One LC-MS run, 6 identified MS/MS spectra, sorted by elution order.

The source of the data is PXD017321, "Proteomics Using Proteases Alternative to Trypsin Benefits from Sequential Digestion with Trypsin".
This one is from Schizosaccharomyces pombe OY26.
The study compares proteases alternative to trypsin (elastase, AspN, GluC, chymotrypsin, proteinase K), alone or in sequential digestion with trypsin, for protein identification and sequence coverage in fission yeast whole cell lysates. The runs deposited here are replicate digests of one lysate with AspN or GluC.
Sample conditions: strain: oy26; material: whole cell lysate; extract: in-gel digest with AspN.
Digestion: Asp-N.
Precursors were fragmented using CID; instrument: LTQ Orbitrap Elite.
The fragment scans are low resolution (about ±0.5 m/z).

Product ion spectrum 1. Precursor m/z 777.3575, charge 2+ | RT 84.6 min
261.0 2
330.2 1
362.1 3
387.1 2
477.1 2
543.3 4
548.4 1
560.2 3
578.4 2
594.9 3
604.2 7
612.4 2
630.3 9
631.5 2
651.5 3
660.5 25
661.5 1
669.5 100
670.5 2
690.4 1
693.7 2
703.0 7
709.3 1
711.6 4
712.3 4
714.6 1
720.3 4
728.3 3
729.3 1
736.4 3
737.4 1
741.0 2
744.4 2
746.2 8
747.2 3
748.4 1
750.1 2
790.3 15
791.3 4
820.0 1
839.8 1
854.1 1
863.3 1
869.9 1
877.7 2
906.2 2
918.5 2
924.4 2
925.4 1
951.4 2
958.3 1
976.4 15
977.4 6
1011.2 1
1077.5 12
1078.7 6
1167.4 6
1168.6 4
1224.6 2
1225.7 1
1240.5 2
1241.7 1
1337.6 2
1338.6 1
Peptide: DTPYTWC[Carbamidomethyl]SRGPTL [near certain]
Peak identities: y3 = 330.2, y4 = 387.1, y5 = 543.3, b5-H2O = 560.2, y6 = 630.3, y6 M+1 = 631.5, y11-H2O²⁺ = 660.5, y11²⁺ = 669.5, b6-H2O = 746.2, b6-H2O M+1 = 747.2, y7 = 790.3, y7 M+1 = 791.3, b7-H2O = 906.2, b7 = 924.4, b7 M+1 = 925.4, y8 = 976.4, y8 M+1 = 977.4, y9 = 1077.5, b9 = 1167.4, b9 M+1 = 1168.6

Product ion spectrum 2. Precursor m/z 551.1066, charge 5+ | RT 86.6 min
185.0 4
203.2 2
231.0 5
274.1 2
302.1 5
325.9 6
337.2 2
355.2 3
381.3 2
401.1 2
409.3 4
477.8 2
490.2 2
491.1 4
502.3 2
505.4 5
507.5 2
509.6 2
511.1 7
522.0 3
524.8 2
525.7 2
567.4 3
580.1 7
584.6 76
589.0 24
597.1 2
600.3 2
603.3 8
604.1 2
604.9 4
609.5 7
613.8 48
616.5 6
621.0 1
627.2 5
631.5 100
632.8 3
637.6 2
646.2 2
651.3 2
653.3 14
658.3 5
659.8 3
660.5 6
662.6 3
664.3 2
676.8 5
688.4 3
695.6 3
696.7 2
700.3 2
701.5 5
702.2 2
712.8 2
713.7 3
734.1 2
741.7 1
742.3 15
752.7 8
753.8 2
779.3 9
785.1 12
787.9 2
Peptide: DDAVQSFQKTKEAVALLKEIKAYR [very likely]
Peak identities: b2 = 231.0, b3 = 302.1, y3 = 409.3, y13²⁺ = 752.7, y6 = 779.3

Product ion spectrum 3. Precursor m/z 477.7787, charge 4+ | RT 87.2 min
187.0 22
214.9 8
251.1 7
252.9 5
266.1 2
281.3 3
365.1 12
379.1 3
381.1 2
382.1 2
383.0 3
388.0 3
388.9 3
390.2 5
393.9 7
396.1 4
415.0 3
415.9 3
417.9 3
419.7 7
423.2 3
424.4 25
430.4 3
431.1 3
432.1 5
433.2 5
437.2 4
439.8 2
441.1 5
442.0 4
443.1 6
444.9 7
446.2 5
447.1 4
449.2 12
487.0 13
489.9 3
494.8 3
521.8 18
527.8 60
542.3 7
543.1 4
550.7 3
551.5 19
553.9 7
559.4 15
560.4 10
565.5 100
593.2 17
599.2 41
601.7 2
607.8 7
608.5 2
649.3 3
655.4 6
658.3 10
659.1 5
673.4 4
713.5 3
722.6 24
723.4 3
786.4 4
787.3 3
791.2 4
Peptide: DVLHKTIESVLARGEKL [near certain]
Peak identities: a2 = 187.0, y4 = 446.2, y9²⁺ = 487.0, y14-H2O³⁺ = 521.8, y14³⁺ = 527.8, y10²⁺ = 551.5, y15³⁺ = 565.5, b5 or b16³⁺ = 593.2, y11-H2O²⁺ or y11-NH3²⁺ = 599.2, y12²⁺ = 658.3, y6 = 673.4, y13²⁺ = 722.6, y7 = 786.4

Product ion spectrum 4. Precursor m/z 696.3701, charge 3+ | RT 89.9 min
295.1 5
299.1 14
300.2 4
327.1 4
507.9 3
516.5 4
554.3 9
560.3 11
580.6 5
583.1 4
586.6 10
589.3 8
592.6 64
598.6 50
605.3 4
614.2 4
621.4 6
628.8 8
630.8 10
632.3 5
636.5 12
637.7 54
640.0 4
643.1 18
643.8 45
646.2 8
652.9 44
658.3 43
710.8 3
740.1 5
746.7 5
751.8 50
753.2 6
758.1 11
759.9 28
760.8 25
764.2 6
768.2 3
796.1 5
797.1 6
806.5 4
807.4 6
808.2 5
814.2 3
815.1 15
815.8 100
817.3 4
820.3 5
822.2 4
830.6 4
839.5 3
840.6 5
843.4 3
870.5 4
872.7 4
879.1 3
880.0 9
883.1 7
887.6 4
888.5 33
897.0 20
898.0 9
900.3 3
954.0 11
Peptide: DRVLRYNNIEDLKYYL [very likely]
Peak identities: y2 = 295.1, b14³⁺ = 598.6, b10²⁺ = 637.7, y10²⁺ = 643.1, b15³⁺ = 652.9, y15³⁺ = 658.3, b12²⁺ = 751.8, b13²⁺ = 815.8, b14²⁺ = 897.0

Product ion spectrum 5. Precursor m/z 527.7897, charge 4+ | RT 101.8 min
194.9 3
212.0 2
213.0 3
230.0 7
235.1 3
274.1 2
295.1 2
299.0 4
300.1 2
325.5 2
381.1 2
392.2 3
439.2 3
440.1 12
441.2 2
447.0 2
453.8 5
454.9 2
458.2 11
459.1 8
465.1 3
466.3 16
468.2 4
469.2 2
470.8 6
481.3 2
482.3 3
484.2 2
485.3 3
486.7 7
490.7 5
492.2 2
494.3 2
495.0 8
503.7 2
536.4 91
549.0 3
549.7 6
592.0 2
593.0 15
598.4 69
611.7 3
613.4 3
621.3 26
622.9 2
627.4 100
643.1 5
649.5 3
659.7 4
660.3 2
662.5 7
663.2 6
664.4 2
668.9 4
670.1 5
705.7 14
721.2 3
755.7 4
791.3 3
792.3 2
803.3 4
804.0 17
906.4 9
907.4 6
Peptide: DNSWPVALKFMGIGAKKVF [near certain]
Peak identities: b2 = 230.0, y15³⁺ = 536.4, y16³⁺ = 598.4, y11²⁺ = 613.4, y17³⁺ = 627.4, y6 = 649.5, y12²⁺ = 670.1, y13²⁺ = 705.7, y15²⁺ = 804.0

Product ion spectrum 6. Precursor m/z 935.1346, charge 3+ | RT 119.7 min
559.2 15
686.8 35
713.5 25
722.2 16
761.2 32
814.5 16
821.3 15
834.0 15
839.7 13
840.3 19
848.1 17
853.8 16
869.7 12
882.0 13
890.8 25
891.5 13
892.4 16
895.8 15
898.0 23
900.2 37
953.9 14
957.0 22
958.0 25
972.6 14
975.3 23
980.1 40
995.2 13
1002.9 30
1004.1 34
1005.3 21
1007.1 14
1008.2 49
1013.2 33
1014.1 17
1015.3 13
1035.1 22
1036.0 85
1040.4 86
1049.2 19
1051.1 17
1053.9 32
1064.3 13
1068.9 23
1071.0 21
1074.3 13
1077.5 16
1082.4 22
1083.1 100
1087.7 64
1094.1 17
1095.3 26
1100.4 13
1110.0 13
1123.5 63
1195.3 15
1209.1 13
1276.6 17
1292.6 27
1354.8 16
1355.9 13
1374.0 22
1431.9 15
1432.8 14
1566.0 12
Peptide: DGENYTVLLNQLAPELC[Carbamidomethyl]SRAPLQTT [very likely]
Peak identities: y5 = 559.2, y12²⁺ = 686.8, b7-H2O = 761.2, b8 = 892.4, y16²⁺ = 900.2, y17²⁺ or b17-H2O²⁺ = 957.0, y18²⁺ = 1013.2, b19²⁺ = 1087.7, b20²⁺ = 1123.5, b23²⁺ = 1292.6, b13 = 1431.9, b13 M+1 = 1432.8